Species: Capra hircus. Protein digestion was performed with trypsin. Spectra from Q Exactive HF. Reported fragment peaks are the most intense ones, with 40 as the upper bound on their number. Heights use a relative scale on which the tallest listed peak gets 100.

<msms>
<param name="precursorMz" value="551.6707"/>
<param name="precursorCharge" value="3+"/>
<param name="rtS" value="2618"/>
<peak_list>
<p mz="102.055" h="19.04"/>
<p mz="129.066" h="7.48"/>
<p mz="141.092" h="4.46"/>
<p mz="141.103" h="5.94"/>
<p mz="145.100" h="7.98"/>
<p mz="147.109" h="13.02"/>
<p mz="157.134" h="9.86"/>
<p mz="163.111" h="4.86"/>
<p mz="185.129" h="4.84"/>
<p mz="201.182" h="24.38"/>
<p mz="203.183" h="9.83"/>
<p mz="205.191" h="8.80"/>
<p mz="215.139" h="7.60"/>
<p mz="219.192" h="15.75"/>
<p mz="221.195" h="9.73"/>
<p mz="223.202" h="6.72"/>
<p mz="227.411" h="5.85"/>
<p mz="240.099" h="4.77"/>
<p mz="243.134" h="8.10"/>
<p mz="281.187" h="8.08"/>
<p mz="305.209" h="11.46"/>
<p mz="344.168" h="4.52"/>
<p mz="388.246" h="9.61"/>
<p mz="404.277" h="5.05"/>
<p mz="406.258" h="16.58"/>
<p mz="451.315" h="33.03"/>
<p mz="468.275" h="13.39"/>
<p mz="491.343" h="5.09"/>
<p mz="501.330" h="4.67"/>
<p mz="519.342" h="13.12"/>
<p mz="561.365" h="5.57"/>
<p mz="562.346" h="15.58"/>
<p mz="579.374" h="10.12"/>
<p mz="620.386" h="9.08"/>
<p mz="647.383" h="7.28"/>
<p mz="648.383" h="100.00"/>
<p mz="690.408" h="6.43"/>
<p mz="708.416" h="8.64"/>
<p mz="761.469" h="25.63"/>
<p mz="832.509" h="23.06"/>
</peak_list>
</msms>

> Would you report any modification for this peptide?
Yes, list an iTRAQ 8-plex tag on the N-terminus and an iTRAQ 8-plex tag on K9.

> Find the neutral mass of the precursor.
Computed: 1651.990 Da. Method: (m/z − 1.00728) × 3.

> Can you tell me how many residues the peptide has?
Peptide length = 9 residues.

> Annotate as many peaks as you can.
immonium E	102.06
int. IA-CO	157.13
int. IA	185.13
int. LE-CO	215.14
int. LE	243.13
whole tag	305.21
b1	406.26
y1	451.32
a2	491.34
b2-H2O	501.33
b2	519.34
y2-H2O	561.37
y2-NH3	562.35
y2	579.37
a3	620.39
b3	648.38
y3-H2O	690.41
y3	708.42
b4	761.47
b5	832.51

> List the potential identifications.
#1 (+304.21)-TLEIALEQK(+304.21) - 0.99

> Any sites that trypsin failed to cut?
No site was missed.

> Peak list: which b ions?
b1, b2, b3, b4 and b5.